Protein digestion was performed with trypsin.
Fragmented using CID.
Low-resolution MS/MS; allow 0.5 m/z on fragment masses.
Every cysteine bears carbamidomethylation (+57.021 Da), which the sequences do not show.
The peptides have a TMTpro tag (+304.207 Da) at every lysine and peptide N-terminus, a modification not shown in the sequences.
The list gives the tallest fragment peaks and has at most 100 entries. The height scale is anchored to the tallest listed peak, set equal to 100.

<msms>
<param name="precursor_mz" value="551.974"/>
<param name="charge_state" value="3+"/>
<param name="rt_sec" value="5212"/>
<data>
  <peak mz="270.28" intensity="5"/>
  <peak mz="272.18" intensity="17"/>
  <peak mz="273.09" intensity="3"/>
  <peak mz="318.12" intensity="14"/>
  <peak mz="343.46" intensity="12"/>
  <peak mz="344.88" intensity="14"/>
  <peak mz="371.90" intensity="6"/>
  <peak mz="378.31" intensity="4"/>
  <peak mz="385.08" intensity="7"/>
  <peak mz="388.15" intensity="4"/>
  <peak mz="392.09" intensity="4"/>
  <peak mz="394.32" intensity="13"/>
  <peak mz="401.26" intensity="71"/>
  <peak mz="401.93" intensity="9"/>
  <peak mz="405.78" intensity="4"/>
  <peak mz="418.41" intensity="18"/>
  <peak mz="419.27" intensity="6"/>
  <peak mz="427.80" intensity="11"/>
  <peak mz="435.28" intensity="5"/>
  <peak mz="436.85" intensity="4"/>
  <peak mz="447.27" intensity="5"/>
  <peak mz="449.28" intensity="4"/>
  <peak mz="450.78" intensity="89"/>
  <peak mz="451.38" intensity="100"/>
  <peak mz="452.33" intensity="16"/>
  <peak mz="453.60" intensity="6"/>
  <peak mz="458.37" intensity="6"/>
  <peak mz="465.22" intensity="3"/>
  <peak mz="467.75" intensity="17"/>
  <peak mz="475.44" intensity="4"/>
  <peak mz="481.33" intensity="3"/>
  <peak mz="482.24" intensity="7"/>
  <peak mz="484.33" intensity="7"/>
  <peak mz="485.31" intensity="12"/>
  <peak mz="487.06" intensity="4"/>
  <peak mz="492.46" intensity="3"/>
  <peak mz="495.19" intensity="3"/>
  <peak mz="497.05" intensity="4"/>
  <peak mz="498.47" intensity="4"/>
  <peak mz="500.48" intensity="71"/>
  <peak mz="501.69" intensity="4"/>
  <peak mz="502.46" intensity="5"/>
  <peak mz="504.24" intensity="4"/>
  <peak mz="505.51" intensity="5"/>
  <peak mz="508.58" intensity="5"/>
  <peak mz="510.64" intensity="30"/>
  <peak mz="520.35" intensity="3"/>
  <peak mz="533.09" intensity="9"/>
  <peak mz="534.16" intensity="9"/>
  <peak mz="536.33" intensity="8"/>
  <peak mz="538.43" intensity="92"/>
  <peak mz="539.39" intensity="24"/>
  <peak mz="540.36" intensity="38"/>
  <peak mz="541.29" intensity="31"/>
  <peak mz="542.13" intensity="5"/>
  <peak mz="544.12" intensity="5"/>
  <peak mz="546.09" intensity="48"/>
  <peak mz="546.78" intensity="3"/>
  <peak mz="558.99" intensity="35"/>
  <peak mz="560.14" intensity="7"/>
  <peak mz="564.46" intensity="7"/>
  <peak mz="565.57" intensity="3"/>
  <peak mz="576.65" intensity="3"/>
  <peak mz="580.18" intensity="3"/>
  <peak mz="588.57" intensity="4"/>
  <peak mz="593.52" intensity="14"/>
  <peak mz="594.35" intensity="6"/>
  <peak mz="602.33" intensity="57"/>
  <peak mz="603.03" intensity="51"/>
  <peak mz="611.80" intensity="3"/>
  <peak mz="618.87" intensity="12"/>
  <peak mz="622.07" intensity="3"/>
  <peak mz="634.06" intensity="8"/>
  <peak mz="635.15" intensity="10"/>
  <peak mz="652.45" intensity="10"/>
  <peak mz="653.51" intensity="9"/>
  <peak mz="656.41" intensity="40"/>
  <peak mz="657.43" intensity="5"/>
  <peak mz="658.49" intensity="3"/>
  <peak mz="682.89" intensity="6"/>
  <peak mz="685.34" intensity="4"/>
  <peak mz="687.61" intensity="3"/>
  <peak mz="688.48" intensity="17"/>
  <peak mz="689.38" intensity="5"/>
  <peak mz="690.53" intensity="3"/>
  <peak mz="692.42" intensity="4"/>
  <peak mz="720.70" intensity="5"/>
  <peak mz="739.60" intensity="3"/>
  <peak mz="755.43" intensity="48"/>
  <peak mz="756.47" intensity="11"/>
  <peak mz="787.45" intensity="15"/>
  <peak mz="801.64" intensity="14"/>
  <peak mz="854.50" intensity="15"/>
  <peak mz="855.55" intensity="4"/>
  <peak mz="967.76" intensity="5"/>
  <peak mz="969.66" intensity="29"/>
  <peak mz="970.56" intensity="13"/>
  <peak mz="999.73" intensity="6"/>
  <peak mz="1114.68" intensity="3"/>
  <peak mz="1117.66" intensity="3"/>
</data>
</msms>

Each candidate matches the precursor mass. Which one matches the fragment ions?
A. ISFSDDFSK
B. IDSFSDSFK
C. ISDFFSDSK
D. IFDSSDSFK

ISFSDDFSK, choice A. In terms of matched b and y ions, the counts are 13 for A, 8 for B, 6 for C and 8 for D.

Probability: 99%
Marked peaks: y1 = 451.38, y2 = 538.43, y3^2 = 343.46, y5^2 = 458.37, y8^2 = 618.87, b1 = 418.41, b2 = 505.51, b3 = 652.45, b4 = 739.60, b5 = 854.50, b5^2 = 427.80, b6 = 969.66, b6^2 = 485.31, b7^2 = 558.99, b8^2 = 602.33, b8-H2O^2 = 593.52, p-H2O^3 = 546.09, b1 13C = 419.27, y1 13C = 452.33, y2 13C = 539.39, b5 13C = 855.55, b6 13C = 970.56